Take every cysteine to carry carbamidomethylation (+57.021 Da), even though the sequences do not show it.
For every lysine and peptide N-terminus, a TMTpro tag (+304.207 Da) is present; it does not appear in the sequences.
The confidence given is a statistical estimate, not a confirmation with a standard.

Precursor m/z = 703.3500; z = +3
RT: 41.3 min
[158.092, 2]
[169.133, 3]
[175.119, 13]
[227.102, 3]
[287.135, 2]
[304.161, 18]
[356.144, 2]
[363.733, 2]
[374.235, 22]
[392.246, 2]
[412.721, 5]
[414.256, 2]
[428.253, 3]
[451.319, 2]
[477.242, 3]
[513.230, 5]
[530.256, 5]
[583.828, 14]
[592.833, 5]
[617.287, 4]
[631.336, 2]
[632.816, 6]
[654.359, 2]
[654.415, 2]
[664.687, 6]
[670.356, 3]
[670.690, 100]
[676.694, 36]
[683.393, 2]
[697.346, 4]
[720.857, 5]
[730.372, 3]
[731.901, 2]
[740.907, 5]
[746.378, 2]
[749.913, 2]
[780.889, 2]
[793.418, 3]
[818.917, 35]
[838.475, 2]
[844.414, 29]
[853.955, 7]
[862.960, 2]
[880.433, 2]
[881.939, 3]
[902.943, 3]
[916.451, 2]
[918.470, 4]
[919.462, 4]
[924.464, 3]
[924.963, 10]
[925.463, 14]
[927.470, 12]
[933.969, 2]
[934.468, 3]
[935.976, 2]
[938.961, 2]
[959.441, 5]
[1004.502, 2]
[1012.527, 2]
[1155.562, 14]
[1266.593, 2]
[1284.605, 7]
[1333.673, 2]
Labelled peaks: 175.119 -> y1; 304.161 -> y2; 530.256 -> y4; 617.287 -> y5; 730.372 -> y6; 844.414 -> y7; 959.441 -> y8; 1155.562 -> y10; 1284.605 -> y11; 720.857 -> y12^2; 818.917 -> y14^2; 412.721 -> b4^2; 477.242 -> b5^2; 632.816 -> b8^2; 746.378 -> b10^2; 902.943 -> b13^2; 158.092 -> y1-NH3; 287.135 -> y2-NH3; 513.230 -> y4-NH3; 1266.593 -> y11-H2O; 363.733 -> b4-H3PO4^2; 428.253 -> b5-H3PO4^2; 583.828 -> b8-H3PO4^2; 740.907 -> b11-H3PO4^2; 780.889 -> b11-H2O^2; 853.955 -> b13-H3PO4^2; 918.470 -> b14-H3PO4^2; 670.690 -> parent-H3PO4^3; 697.346 -> parent-H2O^3; 227.102 -> internal-EP; 356.144 -> internal-PEE
Best candidate: S(ph)PVREPVDNLSPEER
Conf.: 99%
Alternative assignments: none
Molecular formula: C80[13C]7H144N23[15N]2O33P
Calculated monoisotopic mass: 2107.0272 Da
Error: +0.5 ppm
Taxon: Homo sapiens

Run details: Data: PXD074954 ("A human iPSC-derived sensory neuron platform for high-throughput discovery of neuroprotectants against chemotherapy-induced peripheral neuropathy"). The origin of the sample is Homo sapiens. The sample: run type: fraction series; extract: Fe-NTA phosphopeptide enrichment; fraction: 17. Enzymatic digestion was performed using trypsin. Spectra were recorded on Orbitrap Ascend using HCD fragmentation.